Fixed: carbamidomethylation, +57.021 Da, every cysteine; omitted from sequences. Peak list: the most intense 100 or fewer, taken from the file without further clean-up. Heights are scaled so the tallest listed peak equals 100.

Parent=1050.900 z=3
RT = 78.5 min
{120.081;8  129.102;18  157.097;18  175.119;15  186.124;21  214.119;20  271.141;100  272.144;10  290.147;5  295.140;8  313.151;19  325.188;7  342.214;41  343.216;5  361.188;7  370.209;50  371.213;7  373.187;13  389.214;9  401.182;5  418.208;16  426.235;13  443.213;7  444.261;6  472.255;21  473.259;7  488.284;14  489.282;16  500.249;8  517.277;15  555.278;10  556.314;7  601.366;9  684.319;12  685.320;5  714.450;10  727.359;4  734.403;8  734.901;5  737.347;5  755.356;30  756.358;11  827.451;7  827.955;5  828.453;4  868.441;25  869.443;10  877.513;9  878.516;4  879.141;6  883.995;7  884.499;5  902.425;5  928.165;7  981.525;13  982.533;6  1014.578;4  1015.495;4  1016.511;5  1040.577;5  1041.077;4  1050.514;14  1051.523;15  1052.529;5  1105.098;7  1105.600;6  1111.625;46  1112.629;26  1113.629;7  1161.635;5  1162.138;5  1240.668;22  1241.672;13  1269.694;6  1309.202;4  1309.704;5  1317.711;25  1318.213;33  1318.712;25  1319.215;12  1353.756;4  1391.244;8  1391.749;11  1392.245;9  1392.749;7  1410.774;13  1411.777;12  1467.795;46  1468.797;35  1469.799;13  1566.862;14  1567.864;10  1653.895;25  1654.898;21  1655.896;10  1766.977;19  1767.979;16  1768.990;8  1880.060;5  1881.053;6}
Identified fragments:
y1 +R: 175.119
y2 +D: 290.147
y3 +V: 389.214
y4 +V: 488.284
y5 +I: 601.366
y6 +L: 714.450
y7 +Y: 877.513
y8 +H: 1014.578
y9 +P: 1111.625
y9 2+: 556.314
y10 +E: 1240.668
y11 +I: 1353.756
y12 +G: 1410.774
y13 +G: 1467.795
y13 2+: 734.403
y14 +V: 1566.862
y15 +S: 1653.895
y15 2+: 827.451
y16 +L: 1766.977
y16 2+: 883.995
y17 +I: 1880.060
y19 2+ +EA: 1040.577
y20 2+ +E: 1105.098
y21 2+ +I: 1161.635
y24 2+ +PSQ: 1317.711
y25 2+ +F: 1391.244
b2 +GV: 157.097
b3 +N: 271.141
b4 +V: 370.209
b5 +F: 517.277
b5-NH3: 500.249
a2: 129.102
a4: 342.214
a5: 489.282
internal-VN-CO: 186.124
internal-VN: 214.119
internal-PSQ-H2O: 295.140
internal-PSQ: 313.151
internal-NVF: 361.188
internal-PSQI: 426.235
internal-IEEA: 443.213
internal-PSQIE: 555.278
internal-PSQIEE: 684.319
immonium F: 120.081
b3 isotope: 272.144
a4 isotope: 343.216
b4 isotope: 371.213
internal-PSQIEE isotope: 685.320
y13 2+ isotope: 734.901
y15 2+ isotope: 827.955
y15 2+ 2nd isotope: 828.453
y7 isotope: 878.516
y16 2+ isotope: 884.499
y19 2+ isotope: 1041.077
y20 2+ isotope: 1105.600
y9 isotope: 1112.629
y9 2nd isotope: 1113.629
y21 2+ isotope: 1162.138
y10 isotope: 1241.672
y24 2+ isotope: 1318.213
y24 2+ 2nd isotope: 1318.712
y24 2+ 3rd isotope: 1319.215
y25 2+ isotope: 1391.749
y25 2+ 2nd isotope: 1392.245
y25 2+ 3rd isotope: 1392.749
y12 isotope: 1411.777
y13 isotope: 1468.797
y13 2nd isotope: 1469.799
y14 isotope: 1567.864
y15 isotope: 1654.898
y15 2nd isotope: 1655.896
y16 isotope: 1767.979
y16 2nd isotope: 1768.990
y17 isotope: 1881.053
Proposed peptide: GVNVFPSQIEEAILSVGGIEPHYLIVVDR [confident]
Formula: C144H228N36O43 | Theoretical neutral mass: 3149.6761 Da | Matched intensity: 81% | Backbone bonds with an ion: 24 of 28 | Source protein: Phenylacetate-coenzyme A ligase (GQ588_11140, A0A857DII4) | Protein positions: 319-347 | Species: Dehalobacter restrictus | Neutral mass: 3149.678 Da

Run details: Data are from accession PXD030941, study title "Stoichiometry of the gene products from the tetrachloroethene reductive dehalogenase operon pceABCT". Sampled organism(s): Dehalobacter restrictus. Protein cleavage by trypsin. Acquired on Orbitrap Exploris 480 with HCD.